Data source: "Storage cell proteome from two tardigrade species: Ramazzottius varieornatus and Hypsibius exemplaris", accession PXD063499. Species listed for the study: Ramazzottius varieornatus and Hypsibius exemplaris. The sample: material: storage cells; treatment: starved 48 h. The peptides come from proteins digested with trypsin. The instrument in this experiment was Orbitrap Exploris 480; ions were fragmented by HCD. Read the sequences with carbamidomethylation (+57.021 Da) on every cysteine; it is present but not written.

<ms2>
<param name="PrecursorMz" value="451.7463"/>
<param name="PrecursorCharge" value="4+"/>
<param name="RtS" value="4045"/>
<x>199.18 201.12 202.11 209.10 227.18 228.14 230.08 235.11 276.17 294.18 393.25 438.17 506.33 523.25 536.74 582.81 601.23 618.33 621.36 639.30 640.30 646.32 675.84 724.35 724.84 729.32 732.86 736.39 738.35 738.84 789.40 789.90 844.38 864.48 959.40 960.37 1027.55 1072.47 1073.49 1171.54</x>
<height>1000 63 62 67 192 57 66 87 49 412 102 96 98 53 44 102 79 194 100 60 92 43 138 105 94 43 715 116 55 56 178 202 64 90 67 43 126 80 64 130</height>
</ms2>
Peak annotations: 294.18 is y2 +FK, 393.25 is y3 +V, 506.33 is y4 +I, 621.36 is y5 +D, 736.39 is y6 +N[Deamidated], 864.48 is y7 +K, 1027.55 is y8 +Y, 582.81 is y9^2+ +H, 618.33 is y10^2+ +A, 675.84 is y11^2+ +D, 732.86 is y12^2+ +N, 789.40 is y13^2+ +I, 227.18 is b2 +II, 276.17 is y2-H2O, 724.35 is y12-NH3^2+, 199.18 is a2, 209.10 is int. AH, 228.14 is int. IN, 230.08 is int. ND, 438.17 is int. NDAH
Shortlist:
  IIINDAHYKN[Deamidated]DIVFK (very high, 99%)
Precursor error: -0.3 ppm; Bond coverage: 12 of 14; Protein: Secretory-abundant heat soluble protein 2 (SAHS2, J7MAN2); Neutral mass: 1802.956 Da; Order taken from the database: F14-K15